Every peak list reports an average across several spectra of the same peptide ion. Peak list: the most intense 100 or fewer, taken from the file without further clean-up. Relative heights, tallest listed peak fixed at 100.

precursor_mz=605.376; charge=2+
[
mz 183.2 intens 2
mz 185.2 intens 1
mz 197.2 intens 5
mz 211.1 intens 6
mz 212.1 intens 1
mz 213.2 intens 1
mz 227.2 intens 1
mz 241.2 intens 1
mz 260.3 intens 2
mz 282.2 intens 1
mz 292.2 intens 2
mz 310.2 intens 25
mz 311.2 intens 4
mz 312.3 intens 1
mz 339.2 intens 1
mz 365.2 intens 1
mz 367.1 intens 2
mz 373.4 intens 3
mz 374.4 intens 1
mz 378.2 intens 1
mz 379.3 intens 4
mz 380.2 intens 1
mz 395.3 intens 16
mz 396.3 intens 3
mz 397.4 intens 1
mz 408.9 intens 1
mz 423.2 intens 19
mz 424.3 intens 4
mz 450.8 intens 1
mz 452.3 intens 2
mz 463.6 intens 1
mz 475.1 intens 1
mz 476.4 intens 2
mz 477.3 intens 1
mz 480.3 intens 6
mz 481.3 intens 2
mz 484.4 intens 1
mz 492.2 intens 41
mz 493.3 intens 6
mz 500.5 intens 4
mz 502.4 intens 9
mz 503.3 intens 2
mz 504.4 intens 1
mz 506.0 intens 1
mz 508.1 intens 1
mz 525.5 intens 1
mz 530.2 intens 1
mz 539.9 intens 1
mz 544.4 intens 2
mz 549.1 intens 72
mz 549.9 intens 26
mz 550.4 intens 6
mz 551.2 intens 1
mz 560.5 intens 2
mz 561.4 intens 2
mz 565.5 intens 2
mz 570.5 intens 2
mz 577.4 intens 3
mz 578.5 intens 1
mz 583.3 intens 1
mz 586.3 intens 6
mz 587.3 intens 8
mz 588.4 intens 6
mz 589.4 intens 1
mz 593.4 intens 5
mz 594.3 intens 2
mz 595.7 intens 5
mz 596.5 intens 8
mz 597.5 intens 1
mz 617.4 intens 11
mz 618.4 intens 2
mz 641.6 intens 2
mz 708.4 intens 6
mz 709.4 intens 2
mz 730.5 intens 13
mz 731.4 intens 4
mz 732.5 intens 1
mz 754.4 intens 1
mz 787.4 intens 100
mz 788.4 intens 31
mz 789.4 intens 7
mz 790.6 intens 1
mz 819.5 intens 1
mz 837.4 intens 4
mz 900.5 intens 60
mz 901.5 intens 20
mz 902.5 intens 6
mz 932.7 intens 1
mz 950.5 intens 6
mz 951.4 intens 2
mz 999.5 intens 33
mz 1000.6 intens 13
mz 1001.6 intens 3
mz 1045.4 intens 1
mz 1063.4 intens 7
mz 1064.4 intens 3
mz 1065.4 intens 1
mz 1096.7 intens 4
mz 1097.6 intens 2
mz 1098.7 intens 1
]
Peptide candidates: {"LPVIGLDELLK": "99%"}
Elemental formula: C57H100N12O16 | Species: Rattus norvegicus
Peak identities:
260.3: y2
502.4: y4
617.4: y5
730.5: y6
787.4: y7
900.5: y8
999.5: y9
1096.7: y10
549.1: y10²⁺
211.1: b2
310.2: b3
423.2: b4
480.3: b5
593.4: b6
708.4: b7
837.4: b8
950.5: b9
395.3: a4
452.3: a5
596.5: precursor-H2O²⁺
424.3: b4 13C
481.3: b5 13C
503.3: y4 13C
594.3: b6 13C
618.4: y5 13C
709.4: b7 13C
731.4: y6 13C
788.4: y7 13C
901.5: y8 13C
951.4: b9 13C
1000.6: y9 13C
1097.6: y10 13C

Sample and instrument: The biological source of the sample is Rattus norvegicus. Fragmentation mode: CID. The fragment scans are low resolution (about ±0.5 m/z).